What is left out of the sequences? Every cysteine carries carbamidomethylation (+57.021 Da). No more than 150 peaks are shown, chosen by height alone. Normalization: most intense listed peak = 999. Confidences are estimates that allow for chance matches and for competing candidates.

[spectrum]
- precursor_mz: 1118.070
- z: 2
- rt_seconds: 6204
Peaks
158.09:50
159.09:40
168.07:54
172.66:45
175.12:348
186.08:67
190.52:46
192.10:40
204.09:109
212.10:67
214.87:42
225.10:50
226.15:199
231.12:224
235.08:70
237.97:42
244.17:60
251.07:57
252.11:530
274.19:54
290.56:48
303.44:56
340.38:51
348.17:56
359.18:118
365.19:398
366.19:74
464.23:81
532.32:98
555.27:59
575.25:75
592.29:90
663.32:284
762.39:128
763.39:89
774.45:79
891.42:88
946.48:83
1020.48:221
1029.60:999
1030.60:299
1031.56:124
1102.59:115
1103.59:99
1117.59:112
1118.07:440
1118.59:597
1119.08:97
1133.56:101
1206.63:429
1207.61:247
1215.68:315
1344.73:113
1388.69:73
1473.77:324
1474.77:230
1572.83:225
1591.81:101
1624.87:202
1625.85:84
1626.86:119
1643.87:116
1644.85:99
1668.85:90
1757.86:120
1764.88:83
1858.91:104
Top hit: (-17.03)-QKHSQAVEELAEQLEQTKR
How sure: 0.99
Other candidates: none
Matched intensity: 36% | Cleavages seen: 11 of 18 | From protein: Myosin-9 (MYH9, P35579) | Taxon: Homo sapiens | Precursor neutral mass: 2234.125 Da | Stretches of unproven order: Q1-S4, E12-Q13, L14-E15, Q16-K18
Identified fragments:
- 158.09: y1-NH3
- 175.12: y1
- 359.18: b3-H2O
- 464.23: b4
- 532.32: y4
- 575.25: b5-NH3
- 592.29: b5
- 663.32: b6
- 762.39: b7
- 763.39: b7 isotope
- 774.45: y6
- 891.42: b8
- 1020.48: b9
- 1031.56: y8
- 1102.59: y9
- 1103.59: y9 isotope
- 1133.56: b10
- 1215.68: y10
- 1344.73: y11
- 1473.77: y12
- 1474.77: y12 isotope
- 1572.83: y13
- 1625.85: y14-H2O
- 1626.86: y14-NH3
- 1643.87: y14

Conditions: The specimen is from Homo sapiens. Proteins were cut into peptides with trypsin. Ion dissociation was performed by HCD.